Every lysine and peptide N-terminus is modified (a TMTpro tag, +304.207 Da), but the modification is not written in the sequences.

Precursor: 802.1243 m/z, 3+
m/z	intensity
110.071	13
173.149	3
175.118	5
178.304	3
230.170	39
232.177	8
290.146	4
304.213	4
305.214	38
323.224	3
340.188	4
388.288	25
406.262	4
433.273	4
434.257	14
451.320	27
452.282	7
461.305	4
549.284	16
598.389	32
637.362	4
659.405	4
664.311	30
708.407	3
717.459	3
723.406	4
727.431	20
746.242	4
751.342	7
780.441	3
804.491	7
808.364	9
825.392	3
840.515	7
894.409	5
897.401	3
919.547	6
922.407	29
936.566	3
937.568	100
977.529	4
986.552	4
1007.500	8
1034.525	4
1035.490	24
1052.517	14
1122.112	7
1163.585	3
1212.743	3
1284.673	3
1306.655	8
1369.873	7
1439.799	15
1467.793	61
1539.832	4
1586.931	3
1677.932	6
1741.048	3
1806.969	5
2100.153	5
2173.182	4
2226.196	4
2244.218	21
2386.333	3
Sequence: EDDSGNLKPLEFK [99%]
Molecular formula: C89[13C]21H177N19[15N]6O33
Precursor error: +1.8 ppm
Explained intensity: 65%
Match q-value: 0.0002
Protein match: CD2-associated protein (Cd2ap, Q9JLQ0)
Protein positions: 524-536
Species: Mus musculus
Precursor neutral mass: 2403.351 Da
Order not fixed by the main ion series: none
Annotated peaks: 451.320 y1, 598.389 y2, 727.431 y3, 840.515 y4, 937.568 y5, 1369.873 y6, 1741.048 y10, 434.257 b1, 549.284 b2, 664.311 b3, 751.342 b4, 808.364 b5, 922.407 b6, 1035.490 b7, 1467.793 b8, 1677.932 b10, 1806.969 b11, 977.529 b12 2+, 406.262 a1, 894.409 a6, 1007.500 a7, 1439.799 a8, 340.188 internal PLE, 717.459 internal GNLK, 305.214 tag ion

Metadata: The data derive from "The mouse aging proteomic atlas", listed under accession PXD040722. Sample origin: Mus musculus. Sample details: strain: C57BL/6J; genotype: wild type; mixed in run: ages 6, 15, 24 and 30 months. Enzyme: trypsin. The data come from Orbitrap Fusion Lumos.